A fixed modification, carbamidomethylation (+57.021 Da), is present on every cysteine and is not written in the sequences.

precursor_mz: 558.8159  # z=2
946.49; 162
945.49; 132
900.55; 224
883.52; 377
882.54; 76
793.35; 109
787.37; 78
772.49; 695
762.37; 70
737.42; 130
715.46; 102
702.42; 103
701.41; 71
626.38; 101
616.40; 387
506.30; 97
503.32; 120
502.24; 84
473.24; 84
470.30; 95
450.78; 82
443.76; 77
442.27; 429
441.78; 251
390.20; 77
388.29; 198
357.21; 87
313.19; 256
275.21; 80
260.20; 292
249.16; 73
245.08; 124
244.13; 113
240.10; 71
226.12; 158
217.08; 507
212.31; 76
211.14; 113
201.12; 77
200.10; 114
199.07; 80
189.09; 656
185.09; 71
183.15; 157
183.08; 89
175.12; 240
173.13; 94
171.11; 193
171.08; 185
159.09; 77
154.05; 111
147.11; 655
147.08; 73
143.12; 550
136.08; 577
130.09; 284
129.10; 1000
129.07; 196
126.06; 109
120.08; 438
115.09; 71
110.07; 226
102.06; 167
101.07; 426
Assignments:
| m/z | ion |
|---|---|
| 101.07 | immonium Q |
| 102.06 | immonium E |
| 129.10 | y1-H2O |
| 130.09 | y1-NH3 |
| 147.11 | y1 |
| 189.09 | a2 |
| 199.07 | b2-H2O |
| 217.08 | b2 |
| 244.13 | DK internal |
| 260.20 | y2 |
| 357.21 | LDK internal |
| 388.29 | y3 |
| 441.78 | y8-H2O²⁺ |
| 442.27 | y8-NH3²⁺ |
| 450.78 | y8²⁺ |
| 470.30 | LDKL internal |
| 503.32 | y4 |
| 506.30 | y9-H2O²⁺ |
| 616.40 | y5 |
| 715.46 | y6 |
| 772.49 | y7 |
| 882.54 | y8-H2O |
| 883.52 | y8-NH3 |
| 900.55 | y8 |
Top hit: SEQGVLDKLK
Certainty: 99%
Other possibilities: nothing close
Elemental formula: C48H85N13O17; Calculated monoisotopic mass: 1115.6186 Da; Precursor error: -1.2 ppm; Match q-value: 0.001; Termini: one end was not made by the enzyme; Residues whose order the peaks leave open: S1-E2

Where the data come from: Sample: Mus musculus. Recorded for this sample: genotype: wild type; material: forebrain; extract: integral membrane fraction (carbonate-extracted); time: adult. The proteins were cleaved with trypsin.